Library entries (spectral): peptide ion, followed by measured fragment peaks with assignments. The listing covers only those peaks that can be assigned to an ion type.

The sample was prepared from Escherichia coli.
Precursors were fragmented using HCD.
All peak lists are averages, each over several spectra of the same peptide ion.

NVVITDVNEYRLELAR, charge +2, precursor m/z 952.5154
(136.076 10) "imm. Y";
(158.093 5) "y1-NH3";
(175.120 53) "y1";
(185.165 5) "internal-VI-CO";
(186.124 29) "a2";
(213.160 4) "internal-VI";
(214.119 44) "b2";
(215.141 9) "internal-IT";
(246.157 4) "y2";
(313.188 42) "b3";
(359.241 21) "y3";
(426.273 7) "b4";
(601.369 6) "y5";
(631.848 100) "y10(2+)";
(689.361 6) "y11(2+)";
(796.425 8) "y13(2+)";
(845.962 9) "y14(2+)";
(943.514 20) "prec-H2O(2+)";
(944.007 65) "prec-NH3(2+)";
(1146.594 9) "y9-NH3";
(1360.690 8) "y11-NH3";
(1461.738 17) "y12-NH3";
(1478.765 5) "y12";
(1545.792 10) "b13";
(1574.824 12) "y13-NH3";
(1729.917 11) "b15"
Reliability: 0.99

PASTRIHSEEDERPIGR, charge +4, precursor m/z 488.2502
(102.055 1) "imm. E";
(110.072 6) "imm. H";
(112.088 1) "imm. R-NH3";
(131.081 1) "internal-AS-CO";
(158.092 1) "y1-NH3";
(159.076 2) "internal-AS";
(171.113 1) "internal-IG";
(175.119 5) "y1";
(189.087 1) "internal-ST";
(217.082 2) "internal-SE";
(221.642 1) "y4(2+)";
(232.141 1) "y2";
(286.152 1) "internal-ER";
(299.692 6) "y5(2+)";
(355.208 3) "y6-H2O(2+)";
(364.214 53) "y6(2+)";
(421.729 2) "y7(2+)";
(442.278 7) "y4";
(486.247 3) "y8(2+)";
(550.770 4) "y9(2+)";
(585.284 2) "y10-H2O(2+)";
(585.782 2) "y10-H2O(2+) M+1";
(594.286 100) "y10(2+)";
(954.462 1) "y8-NH3"
Reliability: 0.99